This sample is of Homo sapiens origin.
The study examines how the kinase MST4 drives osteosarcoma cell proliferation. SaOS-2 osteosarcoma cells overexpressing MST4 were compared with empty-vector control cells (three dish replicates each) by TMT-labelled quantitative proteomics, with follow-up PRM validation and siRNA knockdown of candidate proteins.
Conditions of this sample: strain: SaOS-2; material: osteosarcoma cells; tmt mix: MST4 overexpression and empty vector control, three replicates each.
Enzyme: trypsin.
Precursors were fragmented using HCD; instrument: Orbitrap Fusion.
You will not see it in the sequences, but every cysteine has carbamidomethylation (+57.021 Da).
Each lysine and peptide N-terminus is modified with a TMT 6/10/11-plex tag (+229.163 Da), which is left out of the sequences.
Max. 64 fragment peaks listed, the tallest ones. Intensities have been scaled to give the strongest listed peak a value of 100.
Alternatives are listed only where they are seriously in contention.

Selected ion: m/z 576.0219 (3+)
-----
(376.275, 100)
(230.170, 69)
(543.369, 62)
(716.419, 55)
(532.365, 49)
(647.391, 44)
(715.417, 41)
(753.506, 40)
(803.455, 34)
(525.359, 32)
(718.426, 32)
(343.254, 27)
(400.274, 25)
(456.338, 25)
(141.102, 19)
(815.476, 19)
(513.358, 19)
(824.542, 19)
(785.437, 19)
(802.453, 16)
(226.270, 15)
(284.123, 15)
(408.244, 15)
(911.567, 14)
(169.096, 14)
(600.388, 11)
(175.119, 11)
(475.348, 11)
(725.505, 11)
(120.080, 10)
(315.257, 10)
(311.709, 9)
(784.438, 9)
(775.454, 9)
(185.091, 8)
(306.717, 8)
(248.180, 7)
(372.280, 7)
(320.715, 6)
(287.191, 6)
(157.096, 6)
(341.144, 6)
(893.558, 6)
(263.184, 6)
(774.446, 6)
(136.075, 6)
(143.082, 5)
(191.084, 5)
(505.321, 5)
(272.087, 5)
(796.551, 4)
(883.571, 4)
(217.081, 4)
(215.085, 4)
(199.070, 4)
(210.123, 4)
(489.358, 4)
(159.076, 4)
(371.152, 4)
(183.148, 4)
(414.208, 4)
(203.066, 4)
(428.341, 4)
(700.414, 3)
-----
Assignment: LISPLASPADGVK, 99%
Mods: only the fixed ones
Elemental formula: C73[13C]8H138N16[15N]2O22
Error: -0.2 ppm
Cleavages seen: 11 of 12
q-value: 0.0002
Protein match: Protein ELYS (AHCTF1, Q8WYP5)
Species: Homo sapiens
Annotation: 141.102 is internal PA-CO; 157.096 is internal GV; 159.076 is internal AS; 169.096 is internal PA; 185.091 is internal SP; 230.170 is cleaved tag; 284.123 is internal PAD; 315.257 is a1; 341.144 is internal PADG; 343.254 is b1; 371.152 is internal SPAD; 376.275 is y1; 408.244 is y6^2; 428.341 is a2; 456.338 is b2; 475.348 is y2; 525.359 is b3-H2O; 532.365 is y3; 543.369 is b3; 647.391 is y4; 700.414 is y5-H2O; 718.426 is y5; 725.505 is a5; 753.506 is b5; 796.551 is a6; 815.476 is y6; 824.542 is b6; 893.558 is b7-H2O; 911.567 is b7